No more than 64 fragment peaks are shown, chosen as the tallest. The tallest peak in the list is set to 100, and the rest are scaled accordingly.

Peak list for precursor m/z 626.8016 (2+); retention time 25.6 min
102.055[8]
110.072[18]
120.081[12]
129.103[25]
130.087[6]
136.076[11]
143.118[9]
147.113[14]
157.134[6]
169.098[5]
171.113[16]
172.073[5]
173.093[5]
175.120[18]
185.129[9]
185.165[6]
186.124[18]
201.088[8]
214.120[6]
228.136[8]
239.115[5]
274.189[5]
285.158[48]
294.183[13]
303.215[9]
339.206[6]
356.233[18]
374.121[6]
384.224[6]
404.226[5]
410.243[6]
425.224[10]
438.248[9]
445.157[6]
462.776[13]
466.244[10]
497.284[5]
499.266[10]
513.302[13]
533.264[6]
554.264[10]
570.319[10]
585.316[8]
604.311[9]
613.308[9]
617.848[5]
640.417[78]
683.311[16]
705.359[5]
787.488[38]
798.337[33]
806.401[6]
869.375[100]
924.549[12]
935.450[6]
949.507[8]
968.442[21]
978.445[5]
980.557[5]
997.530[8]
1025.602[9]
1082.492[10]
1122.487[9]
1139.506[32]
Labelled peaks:
102.055	Imm-E
120.081	Imm-F
129.103	y1-H2O
130.087	y1-NH3
143.118	a2
147.113	y1
171.113	b2
172.073	int. GN
186.124	int. NV-CO
214.120	int. NV
285.158	b3
294.183	y2
356.233	a4
374.121	int. DEE
384.224	b4
425.224	y3
445.157	int. ADEE
554.264	y4
683.311	y5
798.337	y6
869.375	y7
968.442	y8
1082.492	y9
1122.487	y10-NH3
1139.506	y10
Top hit: LGNVADEEMFK
Confidence in the match: 99%
Also possible: -
Elemental formula: C54H85N13O19S | Calculated mass: 1251.5805 Da | Precursor mass error: +6.5 ppm | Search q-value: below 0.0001 | Protein: Phosphoribosylformylglycinamidine cyclo-ligase (purM, Q6LXU3) | Residues: 275-285 | Neutral mass: 1251.589 Da | Order taken from the database: none

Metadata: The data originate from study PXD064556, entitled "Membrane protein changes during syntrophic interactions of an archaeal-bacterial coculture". Species listed for the study: Nitratidesulfovibrio vulgaris str. Hildenborough and Methanococcus maripaludis S2. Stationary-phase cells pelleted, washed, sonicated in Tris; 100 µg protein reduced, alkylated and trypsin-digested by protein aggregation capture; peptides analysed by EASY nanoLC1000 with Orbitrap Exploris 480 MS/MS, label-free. The sample: material: whole cells; medium: CCMA medium, anaerobic, 37 °C; time: stationary phase. The protein sample was treated with trypsin for digestion. Acquisition: HCD on Orbitrap Exploris 480.